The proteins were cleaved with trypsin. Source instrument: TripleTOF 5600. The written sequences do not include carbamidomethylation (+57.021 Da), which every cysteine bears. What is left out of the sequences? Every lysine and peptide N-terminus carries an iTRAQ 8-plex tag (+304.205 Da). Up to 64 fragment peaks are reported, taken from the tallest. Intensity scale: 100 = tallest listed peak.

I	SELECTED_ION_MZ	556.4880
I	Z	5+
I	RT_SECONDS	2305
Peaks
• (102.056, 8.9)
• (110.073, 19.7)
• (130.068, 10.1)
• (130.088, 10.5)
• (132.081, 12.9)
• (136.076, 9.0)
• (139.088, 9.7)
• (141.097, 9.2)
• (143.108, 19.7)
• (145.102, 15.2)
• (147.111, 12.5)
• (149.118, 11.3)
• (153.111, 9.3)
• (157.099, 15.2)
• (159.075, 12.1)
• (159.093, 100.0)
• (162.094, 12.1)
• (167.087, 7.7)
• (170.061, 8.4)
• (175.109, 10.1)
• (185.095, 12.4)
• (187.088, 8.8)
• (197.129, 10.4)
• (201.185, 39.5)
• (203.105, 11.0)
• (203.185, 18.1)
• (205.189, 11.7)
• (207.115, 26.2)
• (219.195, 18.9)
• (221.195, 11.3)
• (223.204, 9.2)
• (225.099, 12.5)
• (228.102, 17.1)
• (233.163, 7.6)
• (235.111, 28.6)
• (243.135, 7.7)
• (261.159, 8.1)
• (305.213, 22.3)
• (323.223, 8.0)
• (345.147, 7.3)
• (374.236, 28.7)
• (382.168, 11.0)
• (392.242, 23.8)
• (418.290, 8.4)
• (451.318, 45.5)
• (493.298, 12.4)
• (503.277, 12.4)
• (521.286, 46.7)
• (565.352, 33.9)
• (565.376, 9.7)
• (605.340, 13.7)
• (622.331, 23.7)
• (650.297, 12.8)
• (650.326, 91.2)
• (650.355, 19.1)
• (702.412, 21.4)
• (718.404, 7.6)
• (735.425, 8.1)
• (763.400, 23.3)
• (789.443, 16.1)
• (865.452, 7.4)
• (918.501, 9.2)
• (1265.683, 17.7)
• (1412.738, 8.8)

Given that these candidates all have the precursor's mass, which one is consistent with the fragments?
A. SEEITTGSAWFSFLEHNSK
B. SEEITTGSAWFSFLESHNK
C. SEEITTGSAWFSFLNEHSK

Final answer: B, SEEITTGSAWFSFLESHNK. Matched b and y ions by option: 9 for A, 11 for B and 8 for C.

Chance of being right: 99%
Identified fragments: 110.073 [imm. H] | 159.075 [int TG] | 159.093 [imm. W] | 233.163 [int FL-CO] | 261.159 [int FL] | 305.213 [whole tag] | 392.242 [b1+] | 451.318 [y1+] | 493.298 [a2+] | 503.277 [b2-H2O+] | 521.286 [b2+] | 565.352 [y2+] | 622.331 [a3+] | 650.326 [b3+] | 702.412 [y3+] | 763.400 [b4+] | 789.443 [y4+] | 918.501 [y5+] | 1265.683 [y8+] | 1412.738 [y9+]